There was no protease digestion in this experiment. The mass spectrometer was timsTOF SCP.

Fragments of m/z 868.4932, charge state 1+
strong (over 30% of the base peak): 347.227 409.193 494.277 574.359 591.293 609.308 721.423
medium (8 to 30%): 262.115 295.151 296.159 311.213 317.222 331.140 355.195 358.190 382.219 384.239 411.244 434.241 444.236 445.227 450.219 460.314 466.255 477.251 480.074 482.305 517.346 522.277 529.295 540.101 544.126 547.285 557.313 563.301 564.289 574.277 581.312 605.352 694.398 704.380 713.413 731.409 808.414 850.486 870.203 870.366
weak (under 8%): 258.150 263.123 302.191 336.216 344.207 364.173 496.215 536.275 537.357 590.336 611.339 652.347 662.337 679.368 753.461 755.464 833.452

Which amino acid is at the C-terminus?
K = lysine.

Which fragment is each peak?
347.227  y3 +SIK
460.314  y4 +L
517.346  y5 +G
574.359  y6 +G
721.423  y7 +F
295.151  b2 +FF
409.193  b4 +GG
522.277  b5 +L
609.308  b6 +S
557.313  y6-NH3
591.293  b6-H2O
704.380  b7-H2O
494.277  a5
581.312  a6
850.486  parent-H2O
258.150  int GLS
296.159  b2 isotope

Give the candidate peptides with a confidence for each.
#1 FFGGLSIK (strong)

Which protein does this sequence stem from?
ATP-dependent RNA helicase DDX39A (DDX39A, O00148), residues 147 to 154 (not unique: other genes encoding it, 1).

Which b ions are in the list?
b2, b4, b5 and b6.

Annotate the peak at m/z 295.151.
The ion b2 gives the peak at m/z 295.151; it corresponds to the first 2 residues (FF), charge 1+.